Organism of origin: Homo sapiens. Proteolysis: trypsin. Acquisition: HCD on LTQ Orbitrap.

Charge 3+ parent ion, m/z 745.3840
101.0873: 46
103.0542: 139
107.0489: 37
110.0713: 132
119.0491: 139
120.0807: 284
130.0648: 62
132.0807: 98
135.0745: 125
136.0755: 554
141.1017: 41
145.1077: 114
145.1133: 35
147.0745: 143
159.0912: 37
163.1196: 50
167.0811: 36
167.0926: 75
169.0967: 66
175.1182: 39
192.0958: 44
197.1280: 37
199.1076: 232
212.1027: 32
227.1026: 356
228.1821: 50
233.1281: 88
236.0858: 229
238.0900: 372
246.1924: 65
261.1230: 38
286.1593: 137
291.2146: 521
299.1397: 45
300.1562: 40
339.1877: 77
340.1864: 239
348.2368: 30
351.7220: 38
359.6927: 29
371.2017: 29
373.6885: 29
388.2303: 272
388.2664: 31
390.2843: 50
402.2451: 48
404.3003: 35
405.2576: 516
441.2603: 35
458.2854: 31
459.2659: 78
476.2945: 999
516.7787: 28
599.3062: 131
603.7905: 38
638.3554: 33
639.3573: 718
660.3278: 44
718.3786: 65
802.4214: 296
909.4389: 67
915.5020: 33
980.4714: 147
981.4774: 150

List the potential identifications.
[iTRAQ4plex]-H[Carbamidomethyl]PYFYAPELLYYANK[iTRAQ4plex] (fairly high)

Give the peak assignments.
{"110.0713": "H immonium", "120.0807": "F immonium", "136.0755": "Y immonium", "141.1017": "int(AP-CO)", "145.1077": "cleaved tag", "169.0967": "int(AP)", "199.1076": "int(PE-CO)", "227.1026": "int(PE)", "233.1281": "int(PY-CO)", "261.1230": "int(PY)", "291.2146": "y1", "300.1562": "b3^2+", "339.1877": "b1", "340.1864": "int(PEL)", "373.6885": "b4^2+", "388.2303": "y2-NH3", "405.2576": "y2", "458.2854": "y3-H2O", "459.2659": "y3-NH3", "476.2945": "y3", "599.3062": "b3", "603.7905": "b8^2+", "639.3573": "y4", "660.3278": "b9^2+", "802.4214": "y5", "909.4389": "b5", "915.5020": "y6", "980.4714": "b6", "981.4774": "b6 isotope"}

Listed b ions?
b1, b3, b4, b5, b6, b8 and b9.

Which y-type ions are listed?
y1, y2, y3, y4, y5 and y6.